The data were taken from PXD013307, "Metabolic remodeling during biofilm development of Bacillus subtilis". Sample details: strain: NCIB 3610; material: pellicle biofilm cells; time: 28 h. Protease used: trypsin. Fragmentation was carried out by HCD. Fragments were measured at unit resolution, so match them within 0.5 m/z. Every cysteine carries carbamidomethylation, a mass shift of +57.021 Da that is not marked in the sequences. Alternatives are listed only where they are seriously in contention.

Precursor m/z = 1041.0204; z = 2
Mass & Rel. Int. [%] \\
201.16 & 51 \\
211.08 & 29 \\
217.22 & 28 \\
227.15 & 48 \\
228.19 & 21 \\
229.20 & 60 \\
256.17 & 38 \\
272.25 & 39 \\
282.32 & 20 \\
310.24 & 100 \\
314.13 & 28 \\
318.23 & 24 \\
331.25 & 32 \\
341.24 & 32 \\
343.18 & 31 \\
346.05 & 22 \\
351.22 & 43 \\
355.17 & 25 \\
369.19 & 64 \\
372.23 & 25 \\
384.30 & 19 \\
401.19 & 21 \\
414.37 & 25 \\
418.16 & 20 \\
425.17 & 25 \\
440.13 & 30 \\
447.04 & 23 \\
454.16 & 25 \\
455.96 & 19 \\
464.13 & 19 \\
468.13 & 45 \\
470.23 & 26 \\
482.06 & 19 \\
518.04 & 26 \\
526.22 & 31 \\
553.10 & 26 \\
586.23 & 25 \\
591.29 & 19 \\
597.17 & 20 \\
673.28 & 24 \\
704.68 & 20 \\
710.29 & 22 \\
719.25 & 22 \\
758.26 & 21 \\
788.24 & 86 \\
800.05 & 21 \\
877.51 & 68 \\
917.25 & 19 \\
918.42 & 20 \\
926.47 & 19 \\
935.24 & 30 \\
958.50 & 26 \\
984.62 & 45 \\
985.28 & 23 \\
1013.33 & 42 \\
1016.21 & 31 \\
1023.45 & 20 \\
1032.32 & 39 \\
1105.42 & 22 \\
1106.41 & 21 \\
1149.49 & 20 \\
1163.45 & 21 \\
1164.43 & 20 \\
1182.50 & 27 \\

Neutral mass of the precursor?
Multiplying (m/z − 1.00728) by 2 gives a neutral mass of 2080.026 Da.

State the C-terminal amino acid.
K = lysine.

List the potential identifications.
1. IPASLVEAHFVEDFTDYK (confidence 99%)

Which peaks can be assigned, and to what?
211.08 (b2) | 310.24 (y2) | 351.22 (b4-H2O) | 369.19 (b4) | 425.17 (y3) | 526.22 (y4) | 673.28 (y5) | 710.29 (b7) | 788.24 (y6) | 917.25 (y7) | 918.42 (b9) | 984.62 (y17²⁺) | 1032.32 (precursor-H2O²⁺) | 1163.45 (y9)

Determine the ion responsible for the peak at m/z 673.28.
m/z 673.28 corresponds to y5, i.e. the last 5 residues (FTDYK), charge 1+.

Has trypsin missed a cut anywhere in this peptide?
No missed cleavages.

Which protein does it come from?
Small ribosomal subunit protein bS1 homolog (ypfD, P38494), residues 127 to 144.

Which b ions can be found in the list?
b2, b4, b7 and b9.